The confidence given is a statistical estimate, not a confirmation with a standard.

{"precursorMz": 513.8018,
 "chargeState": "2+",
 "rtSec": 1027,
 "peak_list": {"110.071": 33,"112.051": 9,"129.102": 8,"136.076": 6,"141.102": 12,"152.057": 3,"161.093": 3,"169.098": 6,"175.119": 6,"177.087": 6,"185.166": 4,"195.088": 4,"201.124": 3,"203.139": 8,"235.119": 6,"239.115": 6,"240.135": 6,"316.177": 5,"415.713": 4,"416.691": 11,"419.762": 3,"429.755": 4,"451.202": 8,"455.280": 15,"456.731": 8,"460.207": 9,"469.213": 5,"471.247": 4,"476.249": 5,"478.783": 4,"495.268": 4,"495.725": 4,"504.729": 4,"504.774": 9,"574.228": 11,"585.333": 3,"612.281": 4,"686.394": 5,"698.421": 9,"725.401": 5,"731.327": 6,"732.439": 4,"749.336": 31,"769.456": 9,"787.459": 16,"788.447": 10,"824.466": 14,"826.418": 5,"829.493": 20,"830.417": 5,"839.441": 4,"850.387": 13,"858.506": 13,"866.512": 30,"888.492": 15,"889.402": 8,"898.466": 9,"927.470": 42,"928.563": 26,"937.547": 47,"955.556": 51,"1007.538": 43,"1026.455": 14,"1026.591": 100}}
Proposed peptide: APAGGDKKVIA (very strong)
PTMs: none | Formula: C45H79N13O14 | Theoretical neutral mass: 1025.5869 Da | Precursor error: +2.0 ppm | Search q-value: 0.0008 | Organism: Homo sapiens | Stretches of unproven order: G4-D6
Fragment annotation: 141.102 (a2) | 169.098 (b2) | 203.139 (y2) | 240.135 (b3) | 429.755 (y9^2) | 451.202 (b6-H2O) | 469.213 (b6) | 725.401 (b8) | 769.456 (y8-H2O) | 787.459 (y8) | 824.466 (b9) | 858.506 (y9) | 937.547 (b10) | 955.556 (y10) | 1026.591 (prec)
Likely co-fragmented peptide: HPVHYDTSA (2+, m/z 513.74): 177.087 (y2) | 235.119 (b2) | 471.247 (b4) | 749.336 (b6) | 850.387 (b7) | 889.402 (y8)

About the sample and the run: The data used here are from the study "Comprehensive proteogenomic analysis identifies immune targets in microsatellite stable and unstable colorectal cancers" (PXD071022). Taxon: Homo sapiens. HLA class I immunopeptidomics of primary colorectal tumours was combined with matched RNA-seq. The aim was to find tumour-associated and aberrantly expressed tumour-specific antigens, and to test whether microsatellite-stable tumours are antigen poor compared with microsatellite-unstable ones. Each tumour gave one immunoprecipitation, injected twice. Sample conditions: material: primary tumor tissue (colon); clinical group: colorectal adenocarcinoma; extract: HLA class I peptides (W6/32 immunoprecipitation). Note that the peptides were measured with no protease digestion. The mass spectrometer used for acquisition was Orbitrap Ascend.